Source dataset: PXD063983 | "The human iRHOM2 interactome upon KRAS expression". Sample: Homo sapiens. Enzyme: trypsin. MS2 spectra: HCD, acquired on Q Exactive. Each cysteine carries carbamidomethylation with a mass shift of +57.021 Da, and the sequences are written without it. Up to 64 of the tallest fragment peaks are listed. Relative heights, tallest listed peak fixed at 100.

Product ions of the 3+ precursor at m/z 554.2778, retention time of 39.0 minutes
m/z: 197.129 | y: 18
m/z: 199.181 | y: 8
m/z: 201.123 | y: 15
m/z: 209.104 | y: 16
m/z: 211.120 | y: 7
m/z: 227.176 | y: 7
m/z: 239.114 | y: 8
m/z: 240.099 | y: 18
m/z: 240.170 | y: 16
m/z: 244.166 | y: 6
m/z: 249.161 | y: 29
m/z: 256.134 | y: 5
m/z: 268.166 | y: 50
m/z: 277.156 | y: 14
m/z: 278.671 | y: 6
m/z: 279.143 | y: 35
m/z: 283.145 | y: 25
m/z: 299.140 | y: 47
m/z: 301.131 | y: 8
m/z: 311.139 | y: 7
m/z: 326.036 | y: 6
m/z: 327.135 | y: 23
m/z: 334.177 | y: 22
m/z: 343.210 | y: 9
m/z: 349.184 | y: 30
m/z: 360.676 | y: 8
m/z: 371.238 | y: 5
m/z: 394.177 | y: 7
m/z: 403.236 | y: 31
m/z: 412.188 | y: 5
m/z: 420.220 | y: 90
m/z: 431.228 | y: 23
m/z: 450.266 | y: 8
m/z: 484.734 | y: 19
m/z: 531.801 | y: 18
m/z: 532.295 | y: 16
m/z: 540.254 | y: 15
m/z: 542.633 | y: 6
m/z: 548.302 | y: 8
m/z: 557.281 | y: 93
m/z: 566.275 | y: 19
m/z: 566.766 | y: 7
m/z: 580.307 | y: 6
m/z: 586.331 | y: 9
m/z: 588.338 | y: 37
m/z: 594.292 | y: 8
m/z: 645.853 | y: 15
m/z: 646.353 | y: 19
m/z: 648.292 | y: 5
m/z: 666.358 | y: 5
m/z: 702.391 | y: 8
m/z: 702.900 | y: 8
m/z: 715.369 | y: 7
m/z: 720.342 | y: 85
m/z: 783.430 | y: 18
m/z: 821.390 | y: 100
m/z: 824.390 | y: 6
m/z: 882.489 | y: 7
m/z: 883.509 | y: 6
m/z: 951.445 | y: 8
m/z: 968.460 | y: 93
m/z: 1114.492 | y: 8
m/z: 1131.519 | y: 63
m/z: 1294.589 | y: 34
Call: VPGLYYFTYHASSR (0.99)
Mods: none
Elemental formula: C79H109N19O21
Calculated monoisotopic mass: 1659.8045 Da
Precursor mass error: +4.2 ppm
Explained intensity: 71%
Cleavages seen: 9 of 13
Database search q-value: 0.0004
Source protein: Complement C1q subcomponent subunit B (C1QB, P02746)
Residues: 164-177
Protein's organism: Homo sapiens
Neutral mass: 1659.812 Da
Marked peaks:
349.184 → y3+ +SSR
420.220 → y4+ +A
557.281 → y5+ +H
279.143 → y5++
720.342 → y6+ +Y
360.676 → y6++
821.390 → y7+ +T
968.460 → y8+ +F
484.734 → y8++
1131.519 → y9+ +Y
1294.589 → y10+ +Y
197.129 → b2+ +VP
540.254 → y5-NH3+
1114.492 → y9-NH3+
209.104 → internal HA
249.161 → internal LY-CO
268.166 → internal PGL
277.156 → internal LY
283.145 → internal YF-CO
299.140 → internal YY-CO
301.131 → internal YH
311.139 → internal YF
327.135 → internal YY
334.177 → internal GLY
394.177 → internal YFT-H2O
412.188 → internal YFT
431.228 → internal PGLY
594.292 → internal PGLYY